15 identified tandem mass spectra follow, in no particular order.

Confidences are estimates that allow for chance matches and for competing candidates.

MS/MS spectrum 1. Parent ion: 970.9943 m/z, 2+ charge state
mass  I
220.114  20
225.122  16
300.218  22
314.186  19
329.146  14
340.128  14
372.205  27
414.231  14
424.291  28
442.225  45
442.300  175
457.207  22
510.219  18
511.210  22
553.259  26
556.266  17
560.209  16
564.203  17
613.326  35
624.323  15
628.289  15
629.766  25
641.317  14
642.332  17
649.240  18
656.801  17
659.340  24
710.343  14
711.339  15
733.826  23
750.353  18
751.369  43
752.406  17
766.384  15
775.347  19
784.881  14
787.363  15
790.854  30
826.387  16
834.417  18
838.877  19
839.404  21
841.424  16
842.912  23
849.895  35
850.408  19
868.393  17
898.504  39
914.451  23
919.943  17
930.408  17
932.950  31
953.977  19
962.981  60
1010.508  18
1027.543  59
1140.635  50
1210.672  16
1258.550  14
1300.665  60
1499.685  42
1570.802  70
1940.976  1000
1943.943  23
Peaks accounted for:
prec	1940.976
y_4	442.300
y_14	1570.802
y_11	1300.665
y_9	1027.543
y_10	1140.635
b_4	442.225
b_13	1499.685
y_8	898.504
a_6	613.326
y_4-H2O	424.291
b_5-NH3	553.259
b_8	914.451
b_15-H2O²⁺	839.404
b_13²⁺	750.353
y_9-NH3	1010.508
y_11-NH3²⁺	642.332
b_2-NH3	225.122
y_15-H2O²⁺	841.424
a_4	414.231
internal QEA	329.146
b_6	641.317
Top candidate: LQEAQAC[+57.0215]IEANRDPVVK, 90%
Modified residues: carbamidomethylation on C7 | Molecular formula: C81H137N25O28S | Bonds covered: 7 of 16 | Taxon: Mus musculus | Order not fixed by the main ion series: L1-E3, Q5-A6, A10-D13, P14-K17

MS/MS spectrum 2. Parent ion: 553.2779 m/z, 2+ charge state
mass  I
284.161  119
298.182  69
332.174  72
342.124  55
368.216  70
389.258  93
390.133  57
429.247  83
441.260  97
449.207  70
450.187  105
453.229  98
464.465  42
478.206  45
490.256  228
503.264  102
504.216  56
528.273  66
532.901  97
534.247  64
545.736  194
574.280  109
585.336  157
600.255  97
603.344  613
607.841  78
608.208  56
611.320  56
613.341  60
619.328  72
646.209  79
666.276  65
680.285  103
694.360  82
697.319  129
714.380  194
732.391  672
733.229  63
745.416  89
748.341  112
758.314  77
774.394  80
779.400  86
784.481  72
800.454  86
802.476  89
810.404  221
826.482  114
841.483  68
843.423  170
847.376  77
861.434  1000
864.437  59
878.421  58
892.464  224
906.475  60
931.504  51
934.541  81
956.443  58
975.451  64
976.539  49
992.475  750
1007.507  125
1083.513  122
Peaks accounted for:
y_7	861.434
y_8	992.475
y_6	732.391
y_5	603.344
y_6-H2O	714.380
y_7-H2O	843.423
y_5-H2O	585.336
y_8-NH3	975.451
internal MEE	390.133
Top candidate: LMEELESVR, 99%
Modified residues: none | Molecular formula: C46H80N12O17S | Bonds covered: 4 of 8 | Taxon: Mus musculus | Order not fixed by the main ion series: L5-R9

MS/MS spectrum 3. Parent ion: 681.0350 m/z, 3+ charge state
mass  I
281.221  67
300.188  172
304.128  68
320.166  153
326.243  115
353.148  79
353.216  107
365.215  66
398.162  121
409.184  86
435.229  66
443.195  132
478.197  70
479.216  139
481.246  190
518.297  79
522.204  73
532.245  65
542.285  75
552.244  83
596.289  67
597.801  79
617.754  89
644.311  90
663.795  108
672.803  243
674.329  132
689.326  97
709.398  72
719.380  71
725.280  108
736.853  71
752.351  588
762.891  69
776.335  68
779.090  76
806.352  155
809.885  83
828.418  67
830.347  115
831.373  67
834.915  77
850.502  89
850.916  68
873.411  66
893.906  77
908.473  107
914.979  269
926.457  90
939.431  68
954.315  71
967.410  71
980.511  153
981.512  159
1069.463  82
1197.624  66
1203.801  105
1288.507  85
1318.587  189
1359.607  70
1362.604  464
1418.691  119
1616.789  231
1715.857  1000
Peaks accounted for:
y_15	1715.857
y_13²⁺	752.351
y_16²⁺	914.979
y_14	1616.789
b_3	326.243
y_7	908.473
Top candidate: VIIVISAGENHEEKEFVK, 90%
Modified residues: none | Molecular formula: C92H149N23O29 | Bonds covered: 5 of 17 | Taxon: Mus musculus | Order not fixed by the main ion series: V1-I2, S6-H11, E12-K18

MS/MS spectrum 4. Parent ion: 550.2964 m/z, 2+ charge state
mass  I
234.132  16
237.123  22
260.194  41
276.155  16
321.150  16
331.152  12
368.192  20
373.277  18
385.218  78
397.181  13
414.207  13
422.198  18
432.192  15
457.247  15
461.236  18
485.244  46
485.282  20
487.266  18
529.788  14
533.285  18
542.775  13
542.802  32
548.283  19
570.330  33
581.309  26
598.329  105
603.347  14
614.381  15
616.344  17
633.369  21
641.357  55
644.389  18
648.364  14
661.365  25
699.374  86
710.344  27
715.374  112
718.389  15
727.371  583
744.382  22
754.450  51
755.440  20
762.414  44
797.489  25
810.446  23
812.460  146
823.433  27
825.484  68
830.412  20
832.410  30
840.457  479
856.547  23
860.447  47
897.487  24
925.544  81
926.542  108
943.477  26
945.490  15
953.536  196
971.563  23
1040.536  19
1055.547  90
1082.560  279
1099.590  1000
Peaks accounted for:
prec	1099.590
y_5	715.374
b_3	385.218
b_6	762.414
y_7	943.477
b_5	661.365
a_5	633.369
y_6	830.412
b_3-NH3	368.192
b_4	548.283
y_3-NH3	422.198
y_2-NH3	321.150
Top candidate: RLDYITYR, 90%
Modified residues: none | Molecular formula: C50H78N14O14 | Bonds covered: 6 of 7 | Taxon: Mus musculus | Order not fixed by the main ion series: Y7-R8

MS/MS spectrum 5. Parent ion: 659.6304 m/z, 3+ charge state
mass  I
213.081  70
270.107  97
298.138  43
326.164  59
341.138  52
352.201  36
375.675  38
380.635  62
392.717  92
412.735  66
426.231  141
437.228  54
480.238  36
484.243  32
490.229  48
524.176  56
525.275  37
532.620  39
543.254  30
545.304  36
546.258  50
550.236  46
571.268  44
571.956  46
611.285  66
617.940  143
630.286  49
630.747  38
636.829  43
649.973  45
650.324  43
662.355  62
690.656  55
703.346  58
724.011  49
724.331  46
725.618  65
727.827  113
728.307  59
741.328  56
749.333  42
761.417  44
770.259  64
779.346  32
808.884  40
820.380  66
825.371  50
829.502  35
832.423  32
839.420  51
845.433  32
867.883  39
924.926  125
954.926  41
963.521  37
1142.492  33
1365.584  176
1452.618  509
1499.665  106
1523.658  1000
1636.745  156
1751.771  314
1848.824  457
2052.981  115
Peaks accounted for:
y_12	1523.658
y_11	1452.618
y_15	1848.824
y_14	1751.771
y_10	1365.584
y_13	1636.745
y_15²⁺	924.926
internal GPD	270.107
y_5	749.333
y_14-NH3²⁺	867.883
b_6	525.275
internal PDLAS	484.243
Top candidate: AGPDLASC[+57.0215]LDIDEC[+57.0215]RER, 90%
Modified residues: carbamidomethylation on C8 and carbamidomethylation on C14 | Molecular formula: C78H129N25O31S2 | Bonds covered: 7 of 16 | Taxon: Mus musculus | Order not fixed by the main ion series: A1-G2, C8-D12, E13-R17

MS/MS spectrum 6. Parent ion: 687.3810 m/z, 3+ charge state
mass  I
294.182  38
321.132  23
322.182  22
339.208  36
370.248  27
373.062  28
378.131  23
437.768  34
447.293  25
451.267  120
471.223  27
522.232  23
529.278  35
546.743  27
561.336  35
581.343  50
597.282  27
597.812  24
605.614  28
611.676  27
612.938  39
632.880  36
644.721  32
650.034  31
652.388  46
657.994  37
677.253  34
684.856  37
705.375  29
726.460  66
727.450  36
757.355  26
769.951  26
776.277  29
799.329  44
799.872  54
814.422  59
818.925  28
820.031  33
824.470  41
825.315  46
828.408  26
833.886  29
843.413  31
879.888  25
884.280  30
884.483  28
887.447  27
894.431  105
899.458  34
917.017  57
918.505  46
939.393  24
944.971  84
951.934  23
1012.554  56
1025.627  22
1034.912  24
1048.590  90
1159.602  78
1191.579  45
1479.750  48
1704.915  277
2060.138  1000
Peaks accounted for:
prec	2060.138
y_14	1704.915
b_8²⁺	451.267
b_9	1048.590
y_9	1159.602
y_15²⁺	917.017
y_8	1012.554
b_10²⁺	581.343
y_2	294.182
b_3-NH3	339.208
y_7	899.458
y_11²⁺	705.375
b_14-NH3²⁺	818.925
b_8-NH3	884.483
y_15³⁺	611.676
Top candidate: NLKPPTHLFLTNYNLFK, 90%
Modified residues: none | Molecular formula: C99H150N24O24 | Bonds covered: 7 of 16 | Taxon: Mus musculus | Order not fixed by the main ion series: N1-L2, P4-T6, H7-L8, T11-L15, F16-K17

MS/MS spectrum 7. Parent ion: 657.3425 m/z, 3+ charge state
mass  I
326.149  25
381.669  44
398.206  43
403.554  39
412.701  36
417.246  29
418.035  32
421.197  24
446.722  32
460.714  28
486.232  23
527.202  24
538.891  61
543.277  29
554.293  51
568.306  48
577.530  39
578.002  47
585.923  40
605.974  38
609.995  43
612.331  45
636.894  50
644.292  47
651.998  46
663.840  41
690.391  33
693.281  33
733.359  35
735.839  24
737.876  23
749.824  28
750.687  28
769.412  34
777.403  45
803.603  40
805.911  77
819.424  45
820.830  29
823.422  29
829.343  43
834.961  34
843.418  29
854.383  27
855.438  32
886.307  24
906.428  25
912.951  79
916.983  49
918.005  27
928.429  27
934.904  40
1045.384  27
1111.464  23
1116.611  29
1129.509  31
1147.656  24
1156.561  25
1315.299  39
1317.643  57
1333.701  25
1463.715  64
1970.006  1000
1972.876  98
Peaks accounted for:
b_14²⁺	805.911
b_13	1463.715
y_16²⁺	916.983
b_15²⁺	855.438
b_6	823.422
b_7-NH3²⁺	460.714
y_12	1333.701
Top candidate: HHKPHWNDGAILGFVNK, 90%
Modified residues: none | Molecular formula: C91H132N28O22 | Bonds covered: 6 of 16 | Taxon: Mus musculus | Order not fixed by the main ion series: H2-H5, N7-G13, N16-K17

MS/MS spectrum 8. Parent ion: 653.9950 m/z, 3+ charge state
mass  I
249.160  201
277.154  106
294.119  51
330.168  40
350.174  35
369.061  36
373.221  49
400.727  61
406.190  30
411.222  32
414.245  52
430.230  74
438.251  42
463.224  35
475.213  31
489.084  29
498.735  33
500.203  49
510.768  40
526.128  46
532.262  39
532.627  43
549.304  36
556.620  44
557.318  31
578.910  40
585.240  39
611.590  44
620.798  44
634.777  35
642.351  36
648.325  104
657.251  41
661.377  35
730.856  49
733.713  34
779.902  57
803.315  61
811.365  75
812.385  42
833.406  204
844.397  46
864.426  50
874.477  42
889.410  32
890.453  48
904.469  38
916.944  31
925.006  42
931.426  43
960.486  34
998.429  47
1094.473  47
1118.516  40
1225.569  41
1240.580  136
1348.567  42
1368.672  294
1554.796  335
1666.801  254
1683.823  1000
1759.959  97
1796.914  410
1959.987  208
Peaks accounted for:
y_14	1683.823
y_15	1796.914
y_13	1554.796
y_11	1368.672
y_14-NH3	1666.801
y_14-H2O²⁺	833.406
a_2	249.160
y_10	1240.580
b_2	277.154
prec-NH3³⁺	648.325
internal KPF	373.221
y_15-NH3²⁺	890.453
y_10²⁺	620.798
internal LES	330.168
y_4-H2O	549.304
y_7²⁺	463.224
y_8²⁺	498.735
b_4-H2O	475.213
b_3	406.190
Top candidate: YLESVKPFANEDEYKK, 90%
Modified residues: none | Molecular formula: C90H134N20O29 | Bonds covered: 7 of 15 | Taxon: Mus musculus | Order not fixed by the main ion series: S4-V5, P7-F8, N10-K16

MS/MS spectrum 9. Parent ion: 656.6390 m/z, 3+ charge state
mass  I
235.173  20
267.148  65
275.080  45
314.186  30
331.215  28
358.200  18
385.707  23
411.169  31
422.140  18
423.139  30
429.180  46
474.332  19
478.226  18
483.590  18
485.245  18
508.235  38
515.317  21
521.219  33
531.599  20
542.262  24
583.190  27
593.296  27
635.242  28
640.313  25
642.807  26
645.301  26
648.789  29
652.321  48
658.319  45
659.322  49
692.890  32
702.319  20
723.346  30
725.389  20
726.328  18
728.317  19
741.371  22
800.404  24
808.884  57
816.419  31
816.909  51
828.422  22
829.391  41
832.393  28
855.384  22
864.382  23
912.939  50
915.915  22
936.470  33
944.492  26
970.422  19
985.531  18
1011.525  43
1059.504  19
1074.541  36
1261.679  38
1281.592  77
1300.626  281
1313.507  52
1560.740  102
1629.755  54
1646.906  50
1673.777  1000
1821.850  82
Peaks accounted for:
y_15	1673.777
y_11	1300.626
a_2	267.148
y_14²⁺	808.884
internal PEMA	429.180
y_5	658.319
internal GGC[+57.0215]	275.080
y_9	1074.541
y_2	331.215
y_10-H2O²⁺	593.296
y_5-H2O	640.313
internal PEMAL	542.262
y_6-H2O	741.371
Top candidate: FFGGC[+57.0215]VPEMALTPDDRR, 90%
Modified residues: carbamidomethylation on C5 | Molecular formula: C85H130N24O26S2 | Bonds covered: 6 of 16 | Taxon: Mus musculus | Order not fixed by the main ion series: G4-V6, P7-E8, M9-T12, P13-D15

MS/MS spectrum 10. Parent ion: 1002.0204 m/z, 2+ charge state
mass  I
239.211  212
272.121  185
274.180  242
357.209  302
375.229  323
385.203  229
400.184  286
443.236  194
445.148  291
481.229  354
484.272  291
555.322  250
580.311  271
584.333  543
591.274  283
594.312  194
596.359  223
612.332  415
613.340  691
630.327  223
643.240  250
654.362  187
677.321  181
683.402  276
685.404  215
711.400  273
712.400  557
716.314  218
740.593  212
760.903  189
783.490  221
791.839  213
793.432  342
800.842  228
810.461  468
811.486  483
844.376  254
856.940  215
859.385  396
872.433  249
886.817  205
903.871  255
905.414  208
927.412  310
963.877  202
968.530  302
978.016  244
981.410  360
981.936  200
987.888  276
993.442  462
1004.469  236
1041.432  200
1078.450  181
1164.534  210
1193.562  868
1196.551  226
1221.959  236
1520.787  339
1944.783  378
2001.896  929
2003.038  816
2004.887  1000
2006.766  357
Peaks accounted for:
y_10	1193.562
a_6	584.333
b_8	810.461
b_6	612.332
b_8-NH3	793.432
a_4	357.209
b_10	968.530
b_5	484.272
a_7	683.402
b_7	711.400
y_7	872.433
y_2	274.180
b_4	385.203
y_5	630.327
b_6-H2O	594.312
Top candidate: LGDVVQVVGTYNQC[+57.0215]PVVR, 90%
Modified residues: carbamidomethylation on C14 | Molecular formula: C87H143N25O27S | Bonds covered: 9 of 17 | Taxon: Mus musculus | Order not fixed by the main ion series: L1-V4, G9-T10, N12-Q13, C14-V16, V17-R18

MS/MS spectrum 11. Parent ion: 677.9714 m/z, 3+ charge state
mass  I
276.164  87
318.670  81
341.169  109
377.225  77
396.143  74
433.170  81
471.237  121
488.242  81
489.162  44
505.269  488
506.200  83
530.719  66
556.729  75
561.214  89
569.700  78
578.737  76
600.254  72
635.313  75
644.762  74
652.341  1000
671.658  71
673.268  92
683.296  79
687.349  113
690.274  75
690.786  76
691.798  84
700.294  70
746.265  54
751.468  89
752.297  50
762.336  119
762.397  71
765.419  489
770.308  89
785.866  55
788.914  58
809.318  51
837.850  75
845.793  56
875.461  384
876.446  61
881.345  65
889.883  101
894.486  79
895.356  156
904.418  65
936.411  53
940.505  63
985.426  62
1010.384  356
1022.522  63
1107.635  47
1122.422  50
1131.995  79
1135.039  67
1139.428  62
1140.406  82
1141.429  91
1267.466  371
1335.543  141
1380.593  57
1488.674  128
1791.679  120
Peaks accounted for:
y_5	652.341
y_6	765.419
y_4	505.269
y_7-H2O	875.461
b_10	1267.466
b_8	1010.384
b_7	895.356
b_9-H2O²⁺	561.214
y_2	276.164
y_4-NH3	488.242
b_11²⁺	690.786
y_5-NH3	635.313
y_8	1022.522
b_9	1139.428
y_7-NH3	876.446
Top candidate: EEHPTWDDEQLFQTTR, 90%
Modified residues: none | Molecular formula: C88H126N24O32 | Bonds covered: 7 of 15 | Taxon: Mus musculus | Order not fixed by the main ion series: E1-D7, Q13-T14, T15-R16

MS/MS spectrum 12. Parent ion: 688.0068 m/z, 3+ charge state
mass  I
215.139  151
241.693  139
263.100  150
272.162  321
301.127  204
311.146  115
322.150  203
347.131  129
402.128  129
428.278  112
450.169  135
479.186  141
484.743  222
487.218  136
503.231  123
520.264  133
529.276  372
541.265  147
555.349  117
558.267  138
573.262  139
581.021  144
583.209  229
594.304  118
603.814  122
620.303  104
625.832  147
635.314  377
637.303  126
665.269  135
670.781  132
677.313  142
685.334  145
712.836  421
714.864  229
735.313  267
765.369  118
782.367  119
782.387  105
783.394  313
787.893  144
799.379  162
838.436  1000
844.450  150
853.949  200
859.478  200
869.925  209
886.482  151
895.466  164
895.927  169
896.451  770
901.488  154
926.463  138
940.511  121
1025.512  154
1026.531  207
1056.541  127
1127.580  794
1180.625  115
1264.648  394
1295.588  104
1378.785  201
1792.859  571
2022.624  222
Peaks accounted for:
b_7	838.436
b_10	1127.580
b_11	1264.648
y_5	635.314
b_8-NH3²⁺	484.743
b_15²⁺	895.927
b_13²⁺	787.893
y_11²⁺	677.313
b_9-NH3²⁺	520.264
b_9	1056.541
Top candidate: RPDNILEFAAHYFTDPR, 99%
Modified residues: none | Molecular formula: C94H136N26O27 | Bonds covered: 8 of 16 | Taxon: Mus musculus | Order not fixed by the main ion series: R1-L6, F8-A9, T14-D15, P16-R17

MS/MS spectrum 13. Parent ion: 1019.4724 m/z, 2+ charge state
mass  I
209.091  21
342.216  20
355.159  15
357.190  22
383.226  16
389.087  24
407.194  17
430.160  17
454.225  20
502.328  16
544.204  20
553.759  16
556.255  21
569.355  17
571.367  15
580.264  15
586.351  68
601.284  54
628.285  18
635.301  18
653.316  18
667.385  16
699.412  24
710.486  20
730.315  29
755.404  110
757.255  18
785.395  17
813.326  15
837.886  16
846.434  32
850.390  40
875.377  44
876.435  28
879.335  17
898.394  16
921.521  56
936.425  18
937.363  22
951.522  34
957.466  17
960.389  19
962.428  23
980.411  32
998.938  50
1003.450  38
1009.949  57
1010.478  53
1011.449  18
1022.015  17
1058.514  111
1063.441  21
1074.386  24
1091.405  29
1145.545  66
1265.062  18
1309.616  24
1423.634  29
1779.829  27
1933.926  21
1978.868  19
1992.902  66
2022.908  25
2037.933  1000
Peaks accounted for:
y_9	1058.514
y_5	586.351
y_10	1145.545
b_6	601.284
b_8-H2O	875.377
b_9	980.411
y_7	846.434
b_7	730.315
y_16	1779.829
Top candidate: EELASAEYSPDEMPQLTK, 90%
Modified residues: none | Molecular formula: C87H136N20O34S | Bonds covered: 7 of 17 | Taxon: Mus musculus | Order not fixed by the main ion series: L3-A6, P10-D11, E12-M13, P14-K18

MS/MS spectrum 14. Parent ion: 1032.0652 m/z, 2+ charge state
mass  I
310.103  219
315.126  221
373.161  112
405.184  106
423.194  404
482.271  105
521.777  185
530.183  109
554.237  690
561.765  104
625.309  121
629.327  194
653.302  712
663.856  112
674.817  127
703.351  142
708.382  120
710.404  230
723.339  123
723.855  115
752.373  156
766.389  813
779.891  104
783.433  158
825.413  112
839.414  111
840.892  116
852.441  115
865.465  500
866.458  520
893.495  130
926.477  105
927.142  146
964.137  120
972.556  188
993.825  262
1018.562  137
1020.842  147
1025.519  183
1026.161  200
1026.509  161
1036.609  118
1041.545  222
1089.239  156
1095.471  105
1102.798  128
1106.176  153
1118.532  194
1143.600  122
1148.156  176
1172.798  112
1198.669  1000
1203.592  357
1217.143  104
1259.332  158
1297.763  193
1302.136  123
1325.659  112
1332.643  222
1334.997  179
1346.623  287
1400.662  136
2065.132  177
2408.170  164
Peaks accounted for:
y_11	1198.669
b_7	766.389
b_6	653.302
b_5	554.237
b_8	865.465
b_4	423.194
y_9	972.556
a_6	625.309
b_4-H2O	405.184
Top candidate: GHDIMVLVPEVNLLLGESK, 90%
Modified residues: none | Molecular formula: C92H155N23O28S | Bonds covered: 6 of 18 | Order not fixed by the main ion series: G1-I4, P9-E10, V11-K19

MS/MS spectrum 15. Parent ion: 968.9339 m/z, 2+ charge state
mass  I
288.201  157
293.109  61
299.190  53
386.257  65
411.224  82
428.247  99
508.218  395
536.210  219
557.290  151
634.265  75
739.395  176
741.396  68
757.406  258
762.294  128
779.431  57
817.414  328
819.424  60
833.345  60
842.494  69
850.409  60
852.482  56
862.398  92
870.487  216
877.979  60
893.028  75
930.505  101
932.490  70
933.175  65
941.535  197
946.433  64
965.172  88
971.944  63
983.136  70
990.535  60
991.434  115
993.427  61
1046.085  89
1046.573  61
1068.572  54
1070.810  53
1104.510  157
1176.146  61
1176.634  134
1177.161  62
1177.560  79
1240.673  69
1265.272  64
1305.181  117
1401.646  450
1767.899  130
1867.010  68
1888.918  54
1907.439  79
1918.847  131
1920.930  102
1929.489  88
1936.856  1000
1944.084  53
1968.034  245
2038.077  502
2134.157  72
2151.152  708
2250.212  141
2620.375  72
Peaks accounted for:
prec	1936.856
y_12	1401.646
a_4	508.218
b_4	536.210
y_9	1104.510
y_8	991.434
y_7	862.398
b_8	946.433
b_2	293.109
b_7	833.345
Top candidate: YEGWPEALEMEGC[+57.0215]IPR, 90%
Modified residues: carbamidomethylation on C13 | Molecular formula: C85H125N21O27S2 | Bonds covered: 5 of 15 | Taxon: Mus musculus | Order not fixed by the main ion series: Y1-E2, G3-W4, P5-A7, M10-R16

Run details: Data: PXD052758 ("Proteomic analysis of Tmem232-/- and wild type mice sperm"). Material from Mus musculus was analysed. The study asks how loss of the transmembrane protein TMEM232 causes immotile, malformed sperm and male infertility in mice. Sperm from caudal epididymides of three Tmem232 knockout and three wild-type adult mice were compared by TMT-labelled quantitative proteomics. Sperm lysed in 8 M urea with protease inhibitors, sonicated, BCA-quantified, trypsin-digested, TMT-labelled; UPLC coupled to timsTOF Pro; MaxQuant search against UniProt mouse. Protease: trypsin. The spectra were recorded on timsTOF Pro. Fragments with a clear isotope pattern were recalculated as singly charged ions.